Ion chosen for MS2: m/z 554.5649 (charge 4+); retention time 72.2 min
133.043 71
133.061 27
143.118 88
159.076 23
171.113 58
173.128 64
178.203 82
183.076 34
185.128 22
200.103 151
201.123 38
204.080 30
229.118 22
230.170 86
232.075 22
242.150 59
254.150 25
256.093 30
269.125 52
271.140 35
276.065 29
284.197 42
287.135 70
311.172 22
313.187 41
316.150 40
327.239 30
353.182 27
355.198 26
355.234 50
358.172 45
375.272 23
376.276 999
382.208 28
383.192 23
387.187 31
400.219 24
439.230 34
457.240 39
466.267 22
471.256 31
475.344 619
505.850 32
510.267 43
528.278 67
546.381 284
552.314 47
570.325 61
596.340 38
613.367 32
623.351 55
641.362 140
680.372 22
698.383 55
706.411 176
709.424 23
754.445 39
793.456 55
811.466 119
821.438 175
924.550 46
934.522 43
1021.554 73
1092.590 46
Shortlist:
1) IGIASQALGIAQASLDC[Carbamidomethyl]AVK[TMT6plex] (confident, 99%)
Mods: carbamidomethylation on C17 and a TMT 6/10/11-plex tag on K20; Elemental formula: C93[13C]4H168N25[15N]O30S; Error: +2.7 ppm; Matched intensity: 85%; Source protein: Short-chain specific acyl-CoA dehydrogenase, mitochondrial (Acads, Q07417); Position in protein: 273-292; Observed mass: 2214.230 Da
Annotated peaks: 133.043 -> immonium C(cam); 143.118 -> a2; 159.076 -> int AS; 171.113 -> b2; 173.128 -> int SL-CO; 185.128 -> int IA; 200.103 -> int QA; 201.123 -> int SL; 204.080 -> int C[Carbamidomethyl]A-CO; 229.118 -> int LD; 230.170 -> cleaved tag; 232.075 -> int C[Carbamidomethyl]A; 242.150 -> int GIA; 269.125 -> int ASQ-H2O; 271.140 -> int AQA; 276.065 -> int DC[Carbamidomethyl]; 284.197 -> b3; 287.135 -> int ASQ; 313.187 -> int QAL; 316.150 -> int SLD; 327.239 -> a4; 355.234 -> b4; 358.172 -> int ASQA; 376.276 -> y1; 387.187 -> int ASLD; 400.219 -> int IASQ; 475.344 -> y2; 546.381 -> y3; 552.314 -> b6-H2O; 570.325 -> b6; 613.367 -> a7; 623.351 -> b7-H2O; 641.362 -> b7; 706.411 -> y4; 754.445 -> b8; 793.456 -> b9-H2O; 811.466 -> b9; 821.438 -> y5; 924.550 -> b10; 934.522 -> y6; 1021.554 -> y7; 1092.590 -> y8

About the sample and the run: The sample material stems from Mus musculus. The sample: run type: fraction series; material: liver; genotype: Hlcs floxed; time: 24 h fasted; tmt mix: eGFP-injected control and iCre-injected Hlcs liver knockout; fraction: 8. Digestion enzyme: trypsin. Instrument: Orbitrap Fusion Lumos (fragmentation by HCD).